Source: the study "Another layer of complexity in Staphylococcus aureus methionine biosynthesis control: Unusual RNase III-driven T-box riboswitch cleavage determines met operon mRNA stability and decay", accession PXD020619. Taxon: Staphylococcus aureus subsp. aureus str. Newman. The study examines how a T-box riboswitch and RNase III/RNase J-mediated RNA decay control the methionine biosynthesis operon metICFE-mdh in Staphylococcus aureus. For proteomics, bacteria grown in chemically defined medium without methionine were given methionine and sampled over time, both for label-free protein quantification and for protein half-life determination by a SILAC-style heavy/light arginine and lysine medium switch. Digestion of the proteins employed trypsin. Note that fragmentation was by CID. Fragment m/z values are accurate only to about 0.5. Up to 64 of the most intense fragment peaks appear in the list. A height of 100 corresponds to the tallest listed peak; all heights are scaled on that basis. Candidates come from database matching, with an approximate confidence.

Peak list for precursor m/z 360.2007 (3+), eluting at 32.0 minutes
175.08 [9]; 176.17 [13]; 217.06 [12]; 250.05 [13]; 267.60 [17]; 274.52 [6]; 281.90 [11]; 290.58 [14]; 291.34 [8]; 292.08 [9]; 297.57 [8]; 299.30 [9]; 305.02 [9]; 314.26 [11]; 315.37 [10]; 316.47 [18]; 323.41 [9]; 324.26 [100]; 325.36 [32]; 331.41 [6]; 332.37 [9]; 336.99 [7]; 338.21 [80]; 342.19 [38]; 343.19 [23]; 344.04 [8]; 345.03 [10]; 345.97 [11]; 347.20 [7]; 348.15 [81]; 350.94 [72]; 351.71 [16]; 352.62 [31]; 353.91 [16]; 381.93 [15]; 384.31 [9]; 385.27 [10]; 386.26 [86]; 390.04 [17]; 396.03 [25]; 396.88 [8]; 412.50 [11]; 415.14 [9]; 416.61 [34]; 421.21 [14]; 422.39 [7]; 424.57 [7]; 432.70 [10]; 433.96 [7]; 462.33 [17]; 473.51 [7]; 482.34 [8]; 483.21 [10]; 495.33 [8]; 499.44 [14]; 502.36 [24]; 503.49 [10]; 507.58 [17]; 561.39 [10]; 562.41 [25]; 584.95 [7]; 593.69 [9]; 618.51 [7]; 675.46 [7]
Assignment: ETHLVISNR[Label:13C(6)15N(4)]
How sure: strong
Chemical formula: C39[13C]6H77N11[15N]4O15; Mass error: -0.3 ppm; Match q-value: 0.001; Stretches of unproven order: E1-I6, N8-R9
Assignments: 299.30 -> y2 | 386.26 -> y3 | 482.34 -> y4-17 | 675.46 -> b6-18 | 338.21 -> b6-18^2 | 290.58 -> b5^2 or y5-18^2